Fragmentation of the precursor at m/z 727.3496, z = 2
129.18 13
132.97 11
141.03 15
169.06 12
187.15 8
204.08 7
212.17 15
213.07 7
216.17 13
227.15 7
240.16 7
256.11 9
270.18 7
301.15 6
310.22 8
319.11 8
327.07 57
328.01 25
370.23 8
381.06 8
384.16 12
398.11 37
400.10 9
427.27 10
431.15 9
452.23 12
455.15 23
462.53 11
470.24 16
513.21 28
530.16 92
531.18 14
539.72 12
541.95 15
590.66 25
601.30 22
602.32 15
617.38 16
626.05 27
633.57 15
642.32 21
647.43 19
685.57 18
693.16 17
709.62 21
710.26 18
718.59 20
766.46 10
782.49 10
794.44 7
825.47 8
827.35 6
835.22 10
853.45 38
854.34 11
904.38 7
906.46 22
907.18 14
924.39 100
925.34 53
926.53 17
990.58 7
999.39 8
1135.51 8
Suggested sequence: APASKPETAAPNDAN (prob. 99%)
Modified residues: none
Elemental formula: C60H96N18O24
Calculated monoisotopic mass: 1452.6845 Da
Explained intensity: 47%
Bond coverage: 9 of 14
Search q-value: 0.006
Taxon: Homo sapiens
Marked peaks: y(1) 132.97; a(2) 141.03; b(2) 169.06; y(2) 204.08; a(3) 212.17; b(3) 240.16; y(3)-H2O 301.15; y(3) 319.11; b(4) 327.07; a(5) or b(9)++ 427.27; b(5) 455.15; y(5) 530.16; y(5) M+1 531.18; y(6) 601.30; b(9) 853.45; b(9) M+1 854.34; b(10)-H2O 906.46; b(10) 924.39; b(10) M+1 925.34; y(10) 999.39; b(12) 1135.51

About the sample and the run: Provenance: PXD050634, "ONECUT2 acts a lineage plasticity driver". Source organism: Homo sapiens. The proteins were cleaved with trypsin. Tandem mass spectra were obtained on Orbitrap Fusion Lumos. Expect fragment mass errors of up to 0.5 m/z.